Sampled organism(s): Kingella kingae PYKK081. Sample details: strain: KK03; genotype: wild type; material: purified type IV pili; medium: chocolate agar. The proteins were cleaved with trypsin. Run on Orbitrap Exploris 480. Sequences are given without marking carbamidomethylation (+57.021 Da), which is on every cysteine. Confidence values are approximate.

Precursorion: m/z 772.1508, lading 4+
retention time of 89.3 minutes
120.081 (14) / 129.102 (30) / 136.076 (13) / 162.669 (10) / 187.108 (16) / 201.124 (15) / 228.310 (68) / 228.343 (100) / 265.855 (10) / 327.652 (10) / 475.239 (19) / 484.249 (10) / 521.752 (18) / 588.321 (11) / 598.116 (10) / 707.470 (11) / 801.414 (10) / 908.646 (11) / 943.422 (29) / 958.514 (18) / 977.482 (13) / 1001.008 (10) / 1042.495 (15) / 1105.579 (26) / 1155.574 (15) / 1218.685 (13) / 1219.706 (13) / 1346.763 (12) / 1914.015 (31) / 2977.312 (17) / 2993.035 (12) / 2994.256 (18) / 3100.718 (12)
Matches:
* DLRDSNQNVIQTGQGLQIFDLAALHYR, fairly confident
Elemental formula: C134H213N41O43
Theoretical neutral mass: 3084.5741 Da
Precursor mass error: -0.0 ppm
Share of listed intensity explained: 37%
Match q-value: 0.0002
Species: Kingella kingae
Observed mass: 3084.574 Da
Ions assigned: 475.239 y3; 588.321 y4; 958.514 y8; 1105.579 y9; 1218.685 y10; 943.422 b8; 1042.495 b9; 521.752 b9^2; 1155.574 b10; 1914.015 y17-17; 201.124 a2; 120.081 imm(F); 136.076 imm(Y)